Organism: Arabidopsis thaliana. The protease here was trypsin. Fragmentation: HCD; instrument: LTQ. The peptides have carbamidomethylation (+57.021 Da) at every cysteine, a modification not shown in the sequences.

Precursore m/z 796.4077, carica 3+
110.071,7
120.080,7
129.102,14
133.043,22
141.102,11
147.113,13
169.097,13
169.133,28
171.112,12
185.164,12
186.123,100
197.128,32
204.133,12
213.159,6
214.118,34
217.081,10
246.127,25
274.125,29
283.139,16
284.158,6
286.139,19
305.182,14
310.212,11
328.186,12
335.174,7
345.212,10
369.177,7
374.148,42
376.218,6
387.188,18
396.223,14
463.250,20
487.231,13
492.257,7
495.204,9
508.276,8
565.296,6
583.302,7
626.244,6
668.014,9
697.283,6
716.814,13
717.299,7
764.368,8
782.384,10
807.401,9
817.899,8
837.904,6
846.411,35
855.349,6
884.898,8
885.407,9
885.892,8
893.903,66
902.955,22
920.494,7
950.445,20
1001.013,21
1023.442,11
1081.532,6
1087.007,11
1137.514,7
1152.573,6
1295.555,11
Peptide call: IGDTPVIGAGTYANHLCAISATGK - confident, 99%
Chemical formula: C103H167N29O34S; Mass error: +2.6 ppm; Matched intensity: 41%; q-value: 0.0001; Observed mass: 2386.201 Da; Stretches of unproven order: I1-G2, P5-V6, G10-L16, C17-I19
Fragment assignments: 110.071: Imm-H, 129.102: y1-H2O, 133.043: Imm-C(cam), 147.113: y1, 171.112: b2, 186.123: y2-H2O, 204.133: y2, 286.139: b3, 305.182: y3, 310.212: PVI internal, 369.177: b4-H2O, 376.218: y4, 387.188: b4, 463.250: y5, 565.296: b6-H2O, 583.302: b6, 782.384: y15(2+), 807.401: y8, 817.899: y16(2+), 837.904: y17-NH3(2+), 846.411: y17(2+), 902.955: y18(2+), 1001.013: y20(2+)
Another precursor seems to contribute: NVCIIPVSAHGTNPASAAMCGMK, 3+, precursor 796.04. Ions: 214.118: b2, 335.174: y3, 374.148: b3, 487.231: b4, 495.204: y4, 626.244: y5, 697.283: y6, 855.349: y8, 1023.442: y10, 1295.555: y13